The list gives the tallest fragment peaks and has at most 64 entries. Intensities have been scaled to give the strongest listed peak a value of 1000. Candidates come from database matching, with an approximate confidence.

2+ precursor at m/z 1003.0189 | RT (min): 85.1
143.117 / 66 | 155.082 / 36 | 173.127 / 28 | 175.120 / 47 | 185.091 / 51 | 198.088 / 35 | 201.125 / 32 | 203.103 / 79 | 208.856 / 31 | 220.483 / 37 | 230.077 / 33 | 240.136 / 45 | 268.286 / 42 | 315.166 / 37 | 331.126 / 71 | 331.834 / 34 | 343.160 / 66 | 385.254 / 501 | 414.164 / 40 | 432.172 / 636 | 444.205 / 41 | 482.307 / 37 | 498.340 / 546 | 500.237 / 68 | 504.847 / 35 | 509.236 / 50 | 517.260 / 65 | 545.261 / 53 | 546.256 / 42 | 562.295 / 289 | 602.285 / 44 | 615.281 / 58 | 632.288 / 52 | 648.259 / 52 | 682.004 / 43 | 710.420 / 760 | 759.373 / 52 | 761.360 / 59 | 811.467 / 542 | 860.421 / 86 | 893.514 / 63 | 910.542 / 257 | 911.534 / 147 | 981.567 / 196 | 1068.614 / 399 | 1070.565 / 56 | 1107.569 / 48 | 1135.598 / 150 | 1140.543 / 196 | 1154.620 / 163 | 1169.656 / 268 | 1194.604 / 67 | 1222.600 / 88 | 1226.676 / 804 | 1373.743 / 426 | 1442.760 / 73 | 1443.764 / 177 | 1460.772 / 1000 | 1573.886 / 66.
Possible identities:
  TTNDISFGTSAVTPDIPLR, probability 99%
Formula: C87H141N23O31 | Calculated mass: 2004.0164 Da | Mass error: +3.4 ppm | Intensity explained: 76% | Backbone bonds with an ion: 14 of 18 | Stretches of unproven order: N3-D4, P14-D15, P17-L18
Marked peaks: {"IS-CO internal": 173.127, "y1": 175.120, "b2-H2O": 185.091, "IS internal": 201.125, "b2": 203.103, "ND internal": 230.077, "TND internal": 331.126, "NDI internal": 343.160, "y3": 385.254, "b4-H2O": 414.164, "b4": 432.172, "y4": 498.340, "a5": 517.260, "b5": 545.261, "b6": 632.288, "y6": 710.420, "y7": 811.467, "y8-NH3": 893.514, "y8": 910.542, "y9": 981.567, "y10": 1068.614, "y11": 1169.656, "y12": 1226.676, "y13": 1373.743, "y14-H2O": 1442.760, "y14-NH3": 1443.764, "y14": 1460.772}

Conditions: Source species: Homo sapiens. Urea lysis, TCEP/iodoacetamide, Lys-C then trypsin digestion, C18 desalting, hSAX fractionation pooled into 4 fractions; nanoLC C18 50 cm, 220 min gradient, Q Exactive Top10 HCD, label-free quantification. Proteolytic enzyme: trypsin. Method used for fragmentation: HCD.